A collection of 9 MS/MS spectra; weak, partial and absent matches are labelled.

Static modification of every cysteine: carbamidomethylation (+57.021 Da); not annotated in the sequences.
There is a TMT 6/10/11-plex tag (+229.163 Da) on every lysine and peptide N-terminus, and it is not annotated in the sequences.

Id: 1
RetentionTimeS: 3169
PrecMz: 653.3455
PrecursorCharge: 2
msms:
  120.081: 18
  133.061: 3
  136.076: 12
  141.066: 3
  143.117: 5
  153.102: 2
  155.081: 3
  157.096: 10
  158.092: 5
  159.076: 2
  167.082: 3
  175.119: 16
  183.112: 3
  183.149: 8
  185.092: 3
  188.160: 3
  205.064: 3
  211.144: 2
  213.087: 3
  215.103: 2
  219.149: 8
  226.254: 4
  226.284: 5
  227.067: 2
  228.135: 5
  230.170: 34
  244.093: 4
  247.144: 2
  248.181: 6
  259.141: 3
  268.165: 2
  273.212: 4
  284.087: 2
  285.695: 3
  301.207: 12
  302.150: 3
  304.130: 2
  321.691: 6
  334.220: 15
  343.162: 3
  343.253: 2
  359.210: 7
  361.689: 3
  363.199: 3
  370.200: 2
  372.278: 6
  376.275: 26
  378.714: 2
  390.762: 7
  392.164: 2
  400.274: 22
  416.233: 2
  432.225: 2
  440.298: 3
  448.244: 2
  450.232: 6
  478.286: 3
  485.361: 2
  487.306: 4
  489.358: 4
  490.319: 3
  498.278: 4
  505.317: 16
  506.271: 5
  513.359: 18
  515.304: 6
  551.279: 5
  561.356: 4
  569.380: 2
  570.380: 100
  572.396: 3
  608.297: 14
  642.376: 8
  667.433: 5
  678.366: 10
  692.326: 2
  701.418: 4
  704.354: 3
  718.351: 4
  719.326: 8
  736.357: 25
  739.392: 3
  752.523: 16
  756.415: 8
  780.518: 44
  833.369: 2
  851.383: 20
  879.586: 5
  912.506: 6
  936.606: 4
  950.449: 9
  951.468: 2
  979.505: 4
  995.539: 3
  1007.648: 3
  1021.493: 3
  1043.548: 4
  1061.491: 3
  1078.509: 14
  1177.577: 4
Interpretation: no peptide assigned

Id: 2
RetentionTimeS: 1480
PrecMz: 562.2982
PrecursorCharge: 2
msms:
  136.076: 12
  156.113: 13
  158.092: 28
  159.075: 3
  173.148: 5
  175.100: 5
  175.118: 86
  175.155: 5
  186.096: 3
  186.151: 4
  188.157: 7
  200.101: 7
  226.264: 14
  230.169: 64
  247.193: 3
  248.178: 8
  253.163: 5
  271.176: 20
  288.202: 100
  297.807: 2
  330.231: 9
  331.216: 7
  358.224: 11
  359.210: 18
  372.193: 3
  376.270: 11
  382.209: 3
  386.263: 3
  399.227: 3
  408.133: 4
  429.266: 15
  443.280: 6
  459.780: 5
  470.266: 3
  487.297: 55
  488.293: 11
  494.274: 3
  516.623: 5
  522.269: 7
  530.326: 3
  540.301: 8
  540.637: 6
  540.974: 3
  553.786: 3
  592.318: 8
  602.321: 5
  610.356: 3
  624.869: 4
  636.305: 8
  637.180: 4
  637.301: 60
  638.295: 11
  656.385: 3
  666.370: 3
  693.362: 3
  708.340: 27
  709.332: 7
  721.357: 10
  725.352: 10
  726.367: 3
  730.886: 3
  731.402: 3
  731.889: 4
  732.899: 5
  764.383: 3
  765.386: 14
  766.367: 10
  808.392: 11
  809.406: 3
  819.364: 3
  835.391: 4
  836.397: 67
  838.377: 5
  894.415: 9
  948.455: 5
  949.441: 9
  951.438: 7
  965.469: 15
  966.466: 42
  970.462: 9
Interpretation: EYDAQLR (prob. 0.85)
Intensity explained: 59%; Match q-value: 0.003
Labelled peaks: 136.076 is imm(Y); 158.092 is y1-17; 175.118 is y1; 200.101 is int(AQ); 230.169 is whole tag; 271.176 is y2-17; 288.202 is y2; 331.216 is a1; 359.210 is b1; 470.266 is y4-17; 487.297 is y4; 522.269 is b2; 553.786 is precursor-17(2+); 602.321 is y5; 637.301 is b3; 708.340 is b4; 765.386 is y6; 819.364 is b5-17; 836.397 is b5

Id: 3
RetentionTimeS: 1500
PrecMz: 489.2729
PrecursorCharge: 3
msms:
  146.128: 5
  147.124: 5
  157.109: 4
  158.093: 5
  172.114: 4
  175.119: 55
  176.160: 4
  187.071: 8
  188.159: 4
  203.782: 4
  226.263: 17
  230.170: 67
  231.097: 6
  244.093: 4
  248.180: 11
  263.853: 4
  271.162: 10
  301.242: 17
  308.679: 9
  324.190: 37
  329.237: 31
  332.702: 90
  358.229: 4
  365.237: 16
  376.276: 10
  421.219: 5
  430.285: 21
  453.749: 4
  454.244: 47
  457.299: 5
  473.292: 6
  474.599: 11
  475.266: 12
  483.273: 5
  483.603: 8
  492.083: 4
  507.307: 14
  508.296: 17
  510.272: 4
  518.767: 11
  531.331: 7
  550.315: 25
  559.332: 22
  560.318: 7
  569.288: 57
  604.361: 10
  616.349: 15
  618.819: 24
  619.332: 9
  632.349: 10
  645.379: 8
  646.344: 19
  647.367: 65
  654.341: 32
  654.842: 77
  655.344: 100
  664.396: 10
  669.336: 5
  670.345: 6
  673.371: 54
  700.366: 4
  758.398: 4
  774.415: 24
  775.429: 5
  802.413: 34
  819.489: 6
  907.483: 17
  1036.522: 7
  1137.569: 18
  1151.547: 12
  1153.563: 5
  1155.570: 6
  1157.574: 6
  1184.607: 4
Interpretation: unassigned

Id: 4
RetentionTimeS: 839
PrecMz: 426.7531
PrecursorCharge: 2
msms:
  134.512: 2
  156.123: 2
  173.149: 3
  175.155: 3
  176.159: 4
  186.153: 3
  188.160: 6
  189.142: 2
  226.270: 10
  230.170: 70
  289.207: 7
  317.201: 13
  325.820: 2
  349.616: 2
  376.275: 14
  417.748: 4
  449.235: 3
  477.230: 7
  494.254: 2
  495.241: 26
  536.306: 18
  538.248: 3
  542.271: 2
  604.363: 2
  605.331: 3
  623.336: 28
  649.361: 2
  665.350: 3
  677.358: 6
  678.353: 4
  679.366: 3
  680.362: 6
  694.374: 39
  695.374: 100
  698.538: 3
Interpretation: no confident match

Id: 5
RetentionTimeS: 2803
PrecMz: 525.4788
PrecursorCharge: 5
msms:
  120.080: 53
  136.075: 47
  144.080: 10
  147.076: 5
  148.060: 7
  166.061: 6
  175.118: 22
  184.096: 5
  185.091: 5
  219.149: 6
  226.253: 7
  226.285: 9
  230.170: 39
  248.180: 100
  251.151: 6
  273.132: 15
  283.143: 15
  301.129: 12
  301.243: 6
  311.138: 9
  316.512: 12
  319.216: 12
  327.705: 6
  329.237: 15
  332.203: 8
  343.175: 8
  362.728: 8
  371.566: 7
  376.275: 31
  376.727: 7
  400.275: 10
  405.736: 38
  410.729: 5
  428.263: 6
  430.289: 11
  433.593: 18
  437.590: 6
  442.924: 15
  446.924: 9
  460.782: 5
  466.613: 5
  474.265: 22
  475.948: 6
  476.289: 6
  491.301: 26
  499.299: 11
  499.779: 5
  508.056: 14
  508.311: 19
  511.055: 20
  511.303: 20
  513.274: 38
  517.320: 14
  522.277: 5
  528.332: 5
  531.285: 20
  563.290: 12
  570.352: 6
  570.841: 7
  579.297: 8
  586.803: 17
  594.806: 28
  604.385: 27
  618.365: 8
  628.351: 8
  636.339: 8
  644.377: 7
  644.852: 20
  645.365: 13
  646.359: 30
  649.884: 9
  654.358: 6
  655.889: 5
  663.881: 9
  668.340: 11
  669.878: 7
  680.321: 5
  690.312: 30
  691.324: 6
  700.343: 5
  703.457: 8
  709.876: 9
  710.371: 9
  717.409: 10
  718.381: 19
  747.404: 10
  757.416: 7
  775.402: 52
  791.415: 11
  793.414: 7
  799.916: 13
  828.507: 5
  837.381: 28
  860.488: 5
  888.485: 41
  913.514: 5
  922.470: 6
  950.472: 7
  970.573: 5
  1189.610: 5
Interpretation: unidentified

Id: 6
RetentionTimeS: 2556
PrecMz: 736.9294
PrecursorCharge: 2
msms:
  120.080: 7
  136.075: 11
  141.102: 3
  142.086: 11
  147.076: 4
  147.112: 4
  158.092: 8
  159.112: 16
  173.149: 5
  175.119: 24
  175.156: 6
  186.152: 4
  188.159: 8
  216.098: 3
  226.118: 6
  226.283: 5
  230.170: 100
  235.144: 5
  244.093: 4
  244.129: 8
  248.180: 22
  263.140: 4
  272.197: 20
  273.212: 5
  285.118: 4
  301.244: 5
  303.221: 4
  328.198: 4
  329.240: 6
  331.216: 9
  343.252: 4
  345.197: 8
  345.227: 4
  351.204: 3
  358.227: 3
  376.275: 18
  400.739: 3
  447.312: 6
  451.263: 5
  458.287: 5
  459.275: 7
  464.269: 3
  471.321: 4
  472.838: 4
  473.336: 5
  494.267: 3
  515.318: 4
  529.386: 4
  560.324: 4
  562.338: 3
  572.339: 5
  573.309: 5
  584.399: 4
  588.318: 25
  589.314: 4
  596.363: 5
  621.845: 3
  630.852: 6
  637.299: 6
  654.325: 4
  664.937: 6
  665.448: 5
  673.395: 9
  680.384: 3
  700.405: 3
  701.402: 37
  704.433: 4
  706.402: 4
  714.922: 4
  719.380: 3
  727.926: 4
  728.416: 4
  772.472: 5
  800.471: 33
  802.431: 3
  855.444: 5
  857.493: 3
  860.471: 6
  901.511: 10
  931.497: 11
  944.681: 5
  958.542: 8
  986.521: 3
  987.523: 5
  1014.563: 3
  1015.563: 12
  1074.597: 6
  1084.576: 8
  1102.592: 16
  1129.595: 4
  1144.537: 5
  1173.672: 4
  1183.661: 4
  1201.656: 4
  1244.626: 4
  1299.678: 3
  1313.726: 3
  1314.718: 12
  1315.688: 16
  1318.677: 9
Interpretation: unknown

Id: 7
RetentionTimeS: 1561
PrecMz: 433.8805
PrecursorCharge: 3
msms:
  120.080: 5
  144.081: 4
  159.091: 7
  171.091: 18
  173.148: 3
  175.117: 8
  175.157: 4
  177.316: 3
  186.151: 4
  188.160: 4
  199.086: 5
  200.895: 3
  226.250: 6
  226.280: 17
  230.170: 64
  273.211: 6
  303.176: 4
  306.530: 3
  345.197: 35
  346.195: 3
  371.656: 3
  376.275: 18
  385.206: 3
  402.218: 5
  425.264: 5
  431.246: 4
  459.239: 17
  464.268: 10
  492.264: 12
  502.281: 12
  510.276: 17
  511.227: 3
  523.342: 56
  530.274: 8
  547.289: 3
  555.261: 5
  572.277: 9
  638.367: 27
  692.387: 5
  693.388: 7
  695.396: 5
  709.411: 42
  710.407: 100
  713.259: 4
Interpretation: not identified

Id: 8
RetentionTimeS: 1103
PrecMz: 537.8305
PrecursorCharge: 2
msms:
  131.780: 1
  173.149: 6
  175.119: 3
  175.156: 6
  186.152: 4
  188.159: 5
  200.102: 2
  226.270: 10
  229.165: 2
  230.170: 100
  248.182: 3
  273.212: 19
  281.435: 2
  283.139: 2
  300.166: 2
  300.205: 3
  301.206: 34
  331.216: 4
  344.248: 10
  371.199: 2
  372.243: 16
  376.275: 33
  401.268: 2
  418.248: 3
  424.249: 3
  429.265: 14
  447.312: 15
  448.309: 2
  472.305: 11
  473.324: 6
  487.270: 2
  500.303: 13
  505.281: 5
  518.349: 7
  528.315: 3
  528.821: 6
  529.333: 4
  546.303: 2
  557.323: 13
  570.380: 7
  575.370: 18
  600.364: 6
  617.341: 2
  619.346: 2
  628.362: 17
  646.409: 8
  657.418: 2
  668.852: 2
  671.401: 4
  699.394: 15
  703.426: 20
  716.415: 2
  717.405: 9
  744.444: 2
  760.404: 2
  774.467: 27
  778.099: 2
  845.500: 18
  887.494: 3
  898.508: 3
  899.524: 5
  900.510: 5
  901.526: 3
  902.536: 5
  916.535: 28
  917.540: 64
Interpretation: AATLASRR (prob. 0.25)
Labelled peaks: 175.119 is y1; 230.170 is whole tag; 273.212 is a1; 301.206 is b1; 331.216 is y2; 344.248 is a2; 372.243 is b2; 418.248 is y3; 528.821 is precursor-18(2+); 657.418 is b5; 703.426 is y6; 744.444 is b6; 774.467 is y7

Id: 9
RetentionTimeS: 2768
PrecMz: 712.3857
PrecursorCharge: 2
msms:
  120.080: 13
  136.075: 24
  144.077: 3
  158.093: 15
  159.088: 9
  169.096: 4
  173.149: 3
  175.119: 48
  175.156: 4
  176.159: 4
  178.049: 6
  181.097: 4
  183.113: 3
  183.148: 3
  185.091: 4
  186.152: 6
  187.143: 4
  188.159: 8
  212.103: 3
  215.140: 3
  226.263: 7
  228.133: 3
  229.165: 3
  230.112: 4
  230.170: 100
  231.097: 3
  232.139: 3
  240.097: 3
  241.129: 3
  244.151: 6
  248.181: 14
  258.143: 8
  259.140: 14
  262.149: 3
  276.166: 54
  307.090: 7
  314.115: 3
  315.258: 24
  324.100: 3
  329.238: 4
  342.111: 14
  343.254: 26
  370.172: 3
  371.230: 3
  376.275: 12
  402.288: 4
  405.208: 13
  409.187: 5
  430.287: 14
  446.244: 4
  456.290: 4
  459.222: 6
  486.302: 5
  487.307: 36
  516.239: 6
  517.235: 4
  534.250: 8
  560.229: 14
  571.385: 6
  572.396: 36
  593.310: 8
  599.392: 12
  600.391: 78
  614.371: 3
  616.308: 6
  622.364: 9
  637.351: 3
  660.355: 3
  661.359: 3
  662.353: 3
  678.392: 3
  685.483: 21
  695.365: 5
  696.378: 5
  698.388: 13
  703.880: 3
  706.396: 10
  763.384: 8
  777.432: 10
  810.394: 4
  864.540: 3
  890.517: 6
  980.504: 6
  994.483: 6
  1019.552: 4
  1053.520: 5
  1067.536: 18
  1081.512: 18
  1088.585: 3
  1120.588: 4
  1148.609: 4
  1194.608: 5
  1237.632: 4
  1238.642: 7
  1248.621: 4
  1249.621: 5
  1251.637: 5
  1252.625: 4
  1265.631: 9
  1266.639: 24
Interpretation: no confident match

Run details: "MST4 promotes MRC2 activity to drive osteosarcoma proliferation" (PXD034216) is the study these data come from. The biological material was derived from Homo sapiens. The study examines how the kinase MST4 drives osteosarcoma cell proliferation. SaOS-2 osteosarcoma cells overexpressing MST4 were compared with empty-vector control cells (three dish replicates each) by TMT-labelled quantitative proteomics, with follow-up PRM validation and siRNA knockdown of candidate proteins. Conditions of this sample: strain: SaOS-2; material: osteosarcoma cells; tmt mix: MST4 overexpression and empty vector control, three replicates each. Digestion was done with trypsin. Recorded with HCD fragmentation (instrument: Orbitrap Fusion).